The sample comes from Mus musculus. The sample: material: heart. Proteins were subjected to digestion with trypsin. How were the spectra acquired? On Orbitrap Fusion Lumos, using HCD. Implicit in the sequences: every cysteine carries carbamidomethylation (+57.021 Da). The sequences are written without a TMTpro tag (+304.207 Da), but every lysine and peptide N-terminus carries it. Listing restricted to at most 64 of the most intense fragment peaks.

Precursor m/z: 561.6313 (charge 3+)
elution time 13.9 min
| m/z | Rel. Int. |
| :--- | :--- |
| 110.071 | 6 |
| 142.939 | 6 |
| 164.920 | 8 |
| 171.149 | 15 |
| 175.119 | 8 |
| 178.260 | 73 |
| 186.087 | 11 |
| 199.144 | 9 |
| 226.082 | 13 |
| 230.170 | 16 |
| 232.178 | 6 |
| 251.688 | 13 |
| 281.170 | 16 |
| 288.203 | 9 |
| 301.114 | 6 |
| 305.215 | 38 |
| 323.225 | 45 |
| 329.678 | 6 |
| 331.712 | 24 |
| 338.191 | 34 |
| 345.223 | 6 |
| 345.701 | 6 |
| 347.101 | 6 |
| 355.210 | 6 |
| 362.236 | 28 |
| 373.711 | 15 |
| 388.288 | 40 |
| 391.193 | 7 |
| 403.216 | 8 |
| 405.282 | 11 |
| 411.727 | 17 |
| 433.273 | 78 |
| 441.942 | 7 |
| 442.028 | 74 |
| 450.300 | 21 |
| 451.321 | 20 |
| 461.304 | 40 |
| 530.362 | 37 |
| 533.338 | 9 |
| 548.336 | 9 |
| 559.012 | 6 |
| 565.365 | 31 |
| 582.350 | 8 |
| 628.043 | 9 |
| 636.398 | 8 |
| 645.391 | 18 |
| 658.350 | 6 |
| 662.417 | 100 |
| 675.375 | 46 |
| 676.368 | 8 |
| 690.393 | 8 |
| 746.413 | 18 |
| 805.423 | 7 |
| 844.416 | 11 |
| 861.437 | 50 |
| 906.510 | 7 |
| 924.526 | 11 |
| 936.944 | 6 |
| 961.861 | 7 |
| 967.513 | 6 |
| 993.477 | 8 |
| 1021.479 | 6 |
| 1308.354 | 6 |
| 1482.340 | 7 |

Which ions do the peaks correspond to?
565.365: y2, 662.417: y3, 331.712: y3^2, 411.727: y4^2, 362.236: b1, 433.273: b2, 675.375: b4, 746.413: b5, 861.437: b6, 1021.479: b7, 548.336: y2-NH3, 645.391: y3-NH3, 805.423: y4-NH3, 403.216: y4-NH3^2, 658.350: b4-NH3, 844.416: b6-NH3, 405.282: a2, 533.338: a3, 993.477: a7, 301.114: int(NAD), 347.101: int(ADC), 690.393: int(CPK), 305.215: intact tag

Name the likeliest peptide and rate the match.
GAQNADCPKN 0.99